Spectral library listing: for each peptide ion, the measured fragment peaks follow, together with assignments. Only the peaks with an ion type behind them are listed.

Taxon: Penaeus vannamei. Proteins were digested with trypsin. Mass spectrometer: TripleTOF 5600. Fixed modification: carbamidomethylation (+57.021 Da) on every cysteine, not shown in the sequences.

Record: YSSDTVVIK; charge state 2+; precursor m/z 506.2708
(136.079 | 56) <a1>
(147.115 | 10) <y1>
(223.099 | 15) <a2>
(233.093 | 9) <b2-H2O>
(260.199 | 19) <y2>
(359.263 | 17) <y3>
(372.217 | 9) <y7-H2O++>
(453.158 | 8) <b4>
(458.329 | 14) <y4>
(497.258 | 17) <parent-H2O++>
(559.370 | 12) <y5>
(674.402 | 23) <y6>
(761.439 | 96) <y7>
(848.462 | 100) <y8>
(1011.518 | 48) <parent>
Probability correct: 99%